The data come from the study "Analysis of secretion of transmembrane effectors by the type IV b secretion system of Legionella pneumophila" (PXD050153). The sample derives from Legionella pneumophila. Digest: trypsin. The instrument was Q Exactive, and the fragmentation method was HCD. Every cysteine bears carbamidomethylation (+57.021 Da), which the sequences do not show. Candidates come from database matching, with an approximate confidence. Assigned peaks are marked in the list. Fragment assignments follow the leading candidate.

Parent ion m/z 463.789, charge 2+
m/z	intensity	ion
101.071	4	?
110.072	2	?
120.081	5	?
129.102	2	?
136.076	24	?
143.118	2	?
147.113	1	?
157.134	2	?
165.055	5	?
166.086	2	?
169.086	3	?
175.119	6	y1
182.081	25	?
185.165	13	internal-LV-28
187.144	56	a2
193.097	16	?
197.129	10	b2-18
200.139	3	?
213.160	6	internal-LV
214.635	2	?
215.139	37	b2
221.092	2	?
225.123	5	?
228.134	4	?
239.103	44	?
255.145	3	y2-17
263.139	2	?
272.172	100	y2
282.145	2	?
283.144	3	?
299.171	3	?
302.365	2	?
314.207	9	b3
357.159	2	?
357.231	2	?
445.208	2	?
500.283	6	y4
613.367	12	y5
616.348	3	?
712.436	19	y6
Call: TLVIIDPR
Confidence in the match: 0.99
Chemical formula: C42H75N11O12 | Monoisotopic mass: 925.5597 Da | Intensity explained: 62% | Bonds covered: 5 of 7 | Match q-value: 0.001 | Neutral mass: 925.563 Da